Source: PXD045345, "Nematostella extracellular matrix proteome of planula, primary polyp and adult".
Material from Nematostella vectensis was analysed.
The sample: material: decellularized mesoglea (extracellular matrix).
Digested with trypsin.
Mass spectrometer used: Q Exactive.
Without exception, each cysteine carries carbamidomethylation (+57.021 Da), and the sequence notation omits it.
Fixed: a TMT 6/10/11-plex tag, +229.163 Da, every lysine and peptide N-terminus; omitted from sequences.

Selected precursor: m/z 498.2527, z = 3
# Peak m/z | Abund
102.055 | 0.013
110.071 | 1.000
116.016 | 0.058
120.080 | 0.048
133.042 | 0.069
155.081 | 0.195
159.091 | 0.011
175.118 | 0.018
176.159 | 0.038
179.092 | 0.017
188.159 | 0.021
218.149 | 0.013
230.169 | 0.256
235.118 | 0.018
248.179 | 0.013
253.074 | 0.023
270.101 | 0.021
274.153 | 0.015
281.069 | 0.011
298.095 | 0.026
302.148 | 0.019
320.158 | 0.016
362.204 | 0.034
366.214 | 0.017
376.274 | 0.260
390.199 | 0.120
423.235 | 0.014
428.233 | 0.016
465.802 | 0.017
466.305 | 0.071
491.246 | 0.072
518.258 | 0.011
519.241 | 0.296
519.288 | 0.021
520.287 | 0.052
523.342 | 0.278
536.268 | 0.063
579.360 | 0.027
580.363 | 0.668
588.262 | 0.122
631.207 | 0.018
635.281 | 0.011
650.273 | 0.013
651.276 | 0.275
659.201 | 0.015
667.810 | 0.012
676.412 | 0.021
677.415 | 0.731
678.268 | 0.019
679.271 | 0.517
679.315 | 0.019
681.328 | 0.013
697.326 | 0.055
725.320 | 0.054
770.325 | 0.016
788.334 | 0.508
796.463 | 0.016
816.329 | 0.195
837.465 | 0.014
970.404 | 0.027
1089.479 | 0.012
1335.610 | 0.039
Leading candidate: CECHPGFK, firm
Monoisotopic mass: 1491.7368 Da; Explained intensity: 85%; Protein: Uncharacterized protein (NEMVEDRAFT_v1g212, A7SBZ1); Protein positions: 147-154; Species: Nematostella vectensis; Stretches of unproven order: none
Peak assignments:
110.071 → H immonium
677.415 → y(4)
580.363 → y(3)
679.271 → b(3)
788.334 → a(4)
519.241 → b(2)
523.342 → y(2)
651.276 → a(3)
376.274 → y(1)
230.169 → intact tag
155.081 → internal PG
816.329 → b(4)
390.199 → b(1)
491.246 → a(2)
133.042 → C(cam) immonium
120.080 → F immonium
362.204 → a(1)
970.404 → b(6)
298.095 → internal CH
270.101 → internal CH-CO
302.148 → internal PGF
235.118 → internal HP
102.055 → E immonium